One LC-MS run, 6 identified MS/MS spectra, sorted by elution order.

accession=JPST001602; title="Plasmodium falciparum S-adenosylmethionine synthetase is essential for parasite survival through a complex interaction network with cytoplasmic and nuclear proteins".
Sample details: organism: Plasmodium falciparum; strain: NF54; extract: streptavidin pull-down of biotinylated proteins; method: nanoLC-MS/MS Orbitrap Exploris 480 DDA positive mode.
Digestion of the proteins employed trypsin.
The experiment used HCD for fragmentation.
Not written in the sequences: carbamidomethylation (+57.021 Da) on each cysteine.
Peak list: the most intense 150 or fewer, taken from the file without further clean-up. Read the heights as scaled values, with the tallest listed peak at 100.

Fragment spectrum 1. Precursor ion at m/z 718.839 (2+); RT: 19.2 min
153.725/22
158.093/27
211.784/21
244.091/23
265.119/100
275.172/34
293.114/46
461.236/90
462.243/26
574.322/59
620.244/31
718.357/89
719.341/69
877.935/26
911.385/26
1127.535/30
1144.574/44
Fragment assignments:
int EN: 244.09
a2: 265.12
y2: 275.17
b2: 293.11
y4: 461.24
y4 M+1: 462.24
y5: 574.32
y10-NH3: 1127.54
y10: 1144.57
Top candidate: YENNNDIIGEQK
Estimated probability: 90%
Other contenders: none found

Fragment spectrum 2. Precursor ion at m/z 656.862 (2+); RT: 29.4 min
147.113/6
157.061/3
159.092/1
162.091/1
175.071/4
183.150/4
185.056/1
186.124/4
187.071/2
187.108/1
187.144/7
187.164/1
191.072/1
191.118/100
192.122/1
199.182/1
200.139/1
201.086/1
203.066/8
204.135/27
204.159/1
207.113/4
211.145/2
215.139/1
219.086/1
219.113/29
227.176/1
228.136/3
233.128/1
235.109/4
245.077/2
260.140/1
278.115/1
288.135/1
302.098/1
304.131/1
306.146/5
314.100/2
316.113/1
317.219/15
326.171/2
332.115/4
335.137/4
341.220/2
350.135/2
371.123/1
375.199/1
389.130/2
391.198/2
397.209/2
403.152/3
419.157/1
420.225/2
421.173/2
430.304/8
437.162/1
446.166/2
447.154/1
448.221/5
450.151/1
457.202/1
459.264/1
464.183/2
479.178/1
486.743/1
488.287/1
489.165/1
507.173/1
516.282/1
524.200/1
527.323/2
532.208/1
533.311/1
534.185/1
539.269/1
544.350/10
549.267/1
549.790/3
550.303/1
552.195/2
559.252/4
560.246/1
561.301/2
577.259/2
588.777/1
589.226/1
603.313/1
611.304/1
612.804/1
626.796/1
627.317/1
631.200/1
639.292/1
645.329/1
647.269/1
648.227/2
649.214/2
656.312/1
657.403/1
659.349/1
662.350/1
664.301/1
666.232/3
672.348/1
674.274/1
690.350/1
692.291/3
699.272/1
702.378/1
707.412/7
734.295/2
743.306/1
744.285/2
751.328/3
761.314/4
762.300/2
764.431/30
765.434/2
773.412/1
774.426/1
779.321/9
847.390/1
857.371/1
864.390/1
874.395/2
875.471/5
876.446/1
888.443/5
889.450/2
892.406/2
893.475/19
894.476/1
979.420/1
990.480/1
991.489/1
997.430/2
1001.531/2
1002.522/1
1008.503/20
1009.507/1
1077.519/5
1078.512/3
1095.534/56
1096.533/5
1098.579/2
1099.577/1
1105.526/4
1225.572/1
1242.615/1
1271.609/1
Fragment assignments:
y1: 147.11
a2: 187.14
b2: 215.14
y3: 375.20
y4: 488.29
y10++: 549.79
y5: 603.31
y6: 702.38
y7: 773.41
y8: 888.44
y8 M+1: 889.45
y9: 1001.53
y10: 1098.58
y10 M+1: 1099.58
Top candidate: TIPLDAVDINNK
Estimated probability: 90%
Other contenders: none found
Probable second peptide in the scan: AFSDEGYNLLGK, 2+, precursor 657.33. Ions: y2 204.14, b2 219.11, b3 306.15, y3 317.22, b4 421.17, y4 430.30, y5 544.35, y6 707.41, y7 764.43, y8 893.48, b9 997.43, y9 1008.50, y10 1095.53

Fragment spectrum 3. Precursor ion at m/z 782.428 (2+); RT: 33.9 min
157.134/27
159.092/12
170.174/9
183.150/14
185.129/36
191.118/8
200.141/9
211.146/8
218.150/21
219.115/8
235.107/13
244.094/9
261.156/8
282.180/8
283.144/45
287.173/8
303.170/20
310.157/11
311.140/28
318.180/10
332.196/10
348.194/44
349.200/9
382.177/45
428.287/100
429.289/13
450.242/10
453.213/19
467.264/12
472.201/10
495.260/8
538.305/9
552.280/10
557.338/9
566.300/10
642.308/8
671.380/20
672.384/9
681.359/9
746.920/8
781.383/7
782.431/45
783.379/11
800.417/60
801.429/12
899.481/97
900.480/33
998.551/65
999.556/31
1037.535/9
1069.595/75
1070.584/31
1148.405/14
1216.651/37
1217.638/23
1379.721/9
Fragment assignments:
a2: 157.13
int PI-CO: 183.15
b2: 185.13
y2-H2O: 200.14
int PI: 211.15
y2: 218.15
int AY: 235.11
int EN: 244.09
int PIA: 282.18
int YF-CO: 283.14
int YF: 311.14
int FAV: 318.18
b3: 348.19
b3 M+1: 349.20
int AYF: 382.18
y4: 428.29
y4 M+1: 429.29
y8++: 450.24
int AYFA: 453.21
a4: 467.26
int VENE: 472.20
b4: 495.26
a5: 538.31
y5: 557.34
b5: 566.30
y6: 671.38
y6 M+1: 672.38
y12-H2O++: 681.36
precursor++: 782.43
y7: 800.42
y8: 899.48
y8 M+1: 900.48
y9: 998.55
y9 M+1: 999.56
y10: 1069.60
y11: 1216.65
y12: 1379.72
Top candidate: LAYFAVVENEPIAK
Estimated probability: 99%
Other contenders: none found

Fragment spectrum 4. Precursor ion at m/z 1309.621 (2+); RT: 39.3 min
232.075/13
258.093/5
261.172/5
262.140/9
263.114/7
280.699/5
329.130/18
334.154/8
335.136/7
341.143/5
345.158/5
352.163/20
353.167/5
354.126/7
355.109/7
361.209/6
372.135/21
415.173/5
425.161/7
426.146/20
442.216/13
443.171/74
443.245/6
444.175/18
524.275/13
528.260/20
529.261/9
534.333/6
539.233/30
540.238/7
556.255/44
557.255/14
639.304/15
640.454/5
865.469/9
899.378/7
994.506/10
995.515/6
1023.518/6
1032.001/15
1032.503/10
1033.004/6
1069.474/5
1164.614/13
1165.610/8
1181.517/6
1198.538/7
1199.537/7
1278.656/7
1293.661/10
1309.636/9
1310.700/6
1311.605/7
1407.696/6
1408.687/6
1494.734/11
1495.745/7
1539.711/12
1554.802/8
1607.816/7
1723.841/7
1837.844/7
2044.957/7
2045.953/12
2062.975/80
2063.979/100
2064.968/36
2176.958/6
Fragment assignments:
int CA: 232.08
int PC: 258.09
y2: 262.14
int PCA: 329.13
int PQD: 341.14
int CAI: 345.16
b3-H2O: 354.13
b3-NH3: 355.11
y3: 361.21
b3: 372.14
a4: 415.17
b4-H2O: 425.16
b4-NH3: 426.15
b4: 443.17
b4 M+1: 444.18
y4: 524.28
a5: 528.26
a5 M+1: 529.26
b5-NH3: 539.23
b5-NH3 M+1: 540.24
b5: 556.26
b5 M+1: 557.26
y5: 639.30
y7: 865.47
y8: 994.51
y8 M+1: 995.52
y18++: 1032.00
y18++ M+1: 1032.50
y18++ M+2: 1033.00
y10: 1164.61
y10 M+1: 1165.61
y11: 1293.66
y12: 1407.70
y12 M+1: 1408.69
y13: 1494.73
y13 M+1: 1495.75
y14: 1607.82
y16: 1837.84
y18-H2O: 2044.96
y18-NH3: 2045.95
y18: 2062.98
y18 M+1: 2063.98
y18 M+2: 2064.97
Top candidate: NPCAIPQDDLSNEGIEIIDYVDK
Estimated probability: 99%
Other contenders: none found

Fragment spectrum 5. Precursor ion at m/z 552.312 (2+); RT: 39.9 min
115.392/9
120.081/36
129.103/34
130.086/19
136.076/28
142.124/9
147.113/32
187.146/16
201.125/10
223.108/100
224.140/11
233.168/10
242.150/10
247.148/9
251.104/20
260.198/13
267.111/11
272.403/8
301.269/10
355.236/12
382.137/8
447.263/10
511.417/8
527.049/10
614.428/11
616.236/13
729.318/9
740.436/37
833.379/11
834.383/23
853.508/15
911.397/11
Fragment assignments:
imm F: 120.08
y1-H2O: 129.10
y1-NH3: 130.09
imm Y: 136.08
y1: 147.11
a2: 223.11
b2: 251.10
y2: 260.20
int IFVS: 447.26
y6: 740.44
Top candidate: SYIFVSFLK
Estimated probability: 98%
Other contenders: none found

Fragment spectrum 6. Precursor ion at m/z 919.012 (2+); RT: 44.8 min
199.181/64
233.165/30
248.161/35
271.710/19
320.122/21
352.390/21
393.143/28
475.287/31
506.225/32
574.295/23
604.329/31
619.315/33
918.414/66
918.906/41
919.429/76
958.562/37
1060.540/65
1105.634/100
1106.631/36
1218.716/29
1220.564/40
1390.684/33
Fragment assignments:
a2: 199.18
y2: 248.16
int DNY: 393.14
y4: 475.29
int IDNY: 506.23
y5: 604.33
b5: 619.32
y8: 958.56
y9: 1105.63
y9 M+1: 1106.63
y10: 1218.72
Top candidate: IIDNYLFIQIENITK
Estimated probability: 90%
Other contenders: none found